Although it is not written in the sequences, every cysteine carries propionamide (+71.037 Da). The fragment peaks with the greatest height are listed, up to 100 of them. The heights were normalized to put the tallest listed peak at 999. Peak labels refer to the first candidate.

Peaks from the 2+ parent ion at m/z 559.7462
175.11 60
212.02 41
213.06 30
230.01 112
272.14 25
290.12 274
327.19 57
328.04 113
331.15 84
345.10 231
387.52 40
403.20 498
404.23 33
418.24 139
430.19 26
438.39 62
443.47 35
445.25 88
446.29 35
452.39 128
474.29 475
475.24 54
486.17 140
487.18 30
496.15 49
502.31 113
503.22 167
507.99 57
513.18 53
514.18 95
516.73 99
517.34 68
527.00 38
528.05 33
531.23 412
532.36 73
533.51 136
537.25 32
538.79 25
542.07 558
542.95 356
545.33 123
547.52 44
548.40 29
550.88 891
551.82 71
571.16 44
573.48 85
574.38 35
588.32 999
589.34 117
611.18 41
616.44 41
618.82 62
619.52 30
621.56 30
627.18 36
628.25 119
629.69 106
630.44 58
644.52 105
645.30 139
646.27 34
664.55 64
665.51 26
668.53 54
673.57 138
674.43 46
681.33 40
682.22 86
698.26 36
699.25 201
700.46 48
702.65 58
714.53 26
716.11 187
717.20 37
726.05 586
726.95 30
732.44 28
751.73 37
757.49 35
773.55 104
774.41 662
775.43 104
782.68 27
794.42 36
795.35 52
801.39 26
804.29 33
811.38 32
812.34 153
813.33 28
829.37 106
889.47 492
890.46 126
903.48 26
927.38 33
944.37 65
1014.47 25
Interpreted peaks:
175.11  y1 +R
290.12  y2 +D
403.20  y3 +L
474.29  y4 +A
588.32  y5 +N
774.41  y6 +W
889.47  y7 +D
445.25  y7^2+
502.31  y8^2+ +N
230.01  b2 +DN
345.10  b3 +D
531.23  b4 +W
645.30  b5 +N
829.37  b7 +AL
944.37  b8 +D
272.14  y2-18
212.02  b2-18
327.19  b3-18
328.04  b3-17
513.18  b4-18
514.18  b4-17
627.18  b5-18
628.25  b5-17
698.26  b6-18
699.25  b6-17
811.38  b7-18
812.34  b7-17
927.38  b8-17
503.22  a4
801.39  a7
550.88  p-18^2+
404.23  y3 13C
475.24  y4 13C
532.36  b4 13C
589.34  y5 13C
646.27  b5 13C
775.43  y6 13C
813.33  b7-17 13C
890.46  y7 13C
Interpretation: DNDWNALDR
Estimated confidence: firm
PTMs: none
Monoisotopic mass: 1117.4789 Da
Mass error: -0.9 ppm
Precursor neutral mass: 1117.478 Da

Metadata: Metaproteomics of a methanogenic limonene-degrading enrichment culture containing Methanosaeta and the Omnitrophica (OP3) epibiont Candidatus Velamenicoccus archaeovorus, to study its predatory metabolism. Two replicate cultures were split by differential centrifugation into three cell fractions (10kS cells, 100S aggregates, 100S cells), each separated by SDS-PAGE into 10 gel slices. Recorded for this sample: run type: fraction series; organism: Methanosaeta and Candidatus Velamenicoccus archaeovorus (enrichment culture); material: cells; medium: methanogenic medium with limonene as carbon source; extract: 10 000 S pellet (10kS cells); fraction: gel slice 02. Proteins were cut into peptides with trypsin. The peptide ions were fragmented by CID; the mass spectrometer was LTQ Orbitrap Velos. Fragment masses are of low resolution, good to about 0.5 m/z.